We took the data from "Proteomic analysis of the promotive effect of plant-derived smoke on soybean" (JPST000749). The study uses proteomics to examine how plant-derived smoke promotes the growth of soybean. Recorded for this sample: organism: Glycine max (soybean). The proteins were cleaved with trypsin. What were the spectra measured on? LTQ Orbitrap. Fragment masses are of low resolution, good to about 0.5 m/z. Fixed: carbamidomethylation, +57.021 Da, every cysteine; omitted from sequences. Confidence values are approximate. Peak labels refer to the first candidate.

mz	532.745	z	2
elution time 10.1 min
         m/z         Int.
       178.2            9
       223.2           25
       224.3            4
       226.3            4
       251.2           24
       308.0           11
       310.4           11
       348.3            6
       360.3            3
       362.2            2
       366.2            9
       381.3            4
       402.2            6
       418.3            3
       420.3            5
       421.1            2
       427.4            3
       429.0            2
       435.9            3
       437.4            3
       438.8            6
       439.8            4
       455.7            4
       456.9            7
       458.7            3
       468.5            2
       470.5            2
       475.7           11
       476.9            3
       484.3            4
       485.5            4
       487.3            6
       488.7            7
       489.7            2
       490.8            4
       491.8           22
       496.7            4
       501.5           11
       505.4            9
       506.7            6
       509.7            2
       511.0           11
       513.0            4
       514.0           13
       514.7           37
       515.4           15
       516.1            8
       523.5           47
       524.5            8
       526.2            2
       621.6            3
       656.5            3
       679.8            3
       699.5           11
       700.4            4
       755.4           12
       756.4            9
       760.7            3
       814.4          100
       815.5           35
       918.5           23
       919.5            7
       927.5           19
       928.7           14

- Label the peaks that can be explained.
  310.4 (y2 +YK) | 381.3 (y3 +A) | 699.5 (y6 +CAS) | 814.4 (y7 +D) | 927.5 (y8 +I) | 251.2 (b2 +HI) | 366.2 (b3 +D) | 526.2 (b4 +C) | 755.4 (b7 +ASA) | 918.5 (b8 +Y) | 348.3 (b3-H2O) | 223.2 (a2) | 523.5 (precursor-H2O++) | 700.4 (y6 isotope) | 815.5 (y7 isotope) | 919.5 (b8 isotope)

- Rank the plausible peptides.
  HIDCASAYK
Probability correct: 99%

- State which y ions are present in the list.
  y2, y3, y6, y7 and y8.